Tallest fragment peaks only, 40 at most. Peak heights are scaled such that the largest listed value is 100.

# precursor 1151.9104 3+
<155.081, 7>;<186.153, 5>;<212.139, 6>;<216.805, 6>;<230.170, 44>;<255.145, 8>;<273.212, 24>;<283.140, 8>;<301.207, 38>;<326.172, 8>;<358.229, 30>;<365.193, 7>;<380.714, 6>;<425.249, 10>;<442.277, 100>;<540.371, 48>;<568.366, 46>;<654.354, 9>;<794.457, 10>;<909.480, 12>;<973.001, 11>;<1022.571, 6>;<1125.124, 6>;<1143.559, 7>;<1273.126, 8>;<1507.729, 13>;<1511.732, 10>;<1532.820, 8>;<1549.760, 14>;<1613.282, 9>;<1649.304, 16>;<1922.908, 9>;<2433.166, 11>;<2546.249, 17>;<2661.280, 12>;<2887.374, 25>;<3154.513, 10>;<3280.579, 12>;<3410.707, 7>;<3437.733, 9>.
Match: [TMT6plex]-AGPIPEVEEPQRPGQEGTSGNANPASPDLGPR - very likely
Modified residues: a TMT 6/10/11-plex tag on the N-terminus | Precursor error: -0.9 ppm | Cleavages seen: 9 of 31 | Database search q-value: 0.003 | Observed mass: 3452.709 Da | Order not fixed by the main ion series: P3-I4, P5-E6, V7-E8, E9-R12, P13-N23, P24-S26, P27-D28, L29-R32
Ions assigned: 442.277: y4, 654.354: y6, 909.480: y9, 301.207: b1, 358.229: b2, 568.366: b4, 794.457: b6, 1022.571: b8, 1532.820: b12, 1273.126: b23(2+), 255.145: y2-NH3, 425.249: y4-NH3, 273.212: a1, 540.371: a4, 155.081: internal GP, 283.140: internal PGQ, 326.172: internal PEV, 230.170: intact tag

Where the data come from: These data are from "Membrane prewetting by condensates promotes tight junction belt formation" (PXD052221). Biological source: Canis lupus familiaris. Experimental condition: strain: MDCK-II. The sample was digested using trypsin. The spectra were recorded on Orbitrap Fusion Lumos.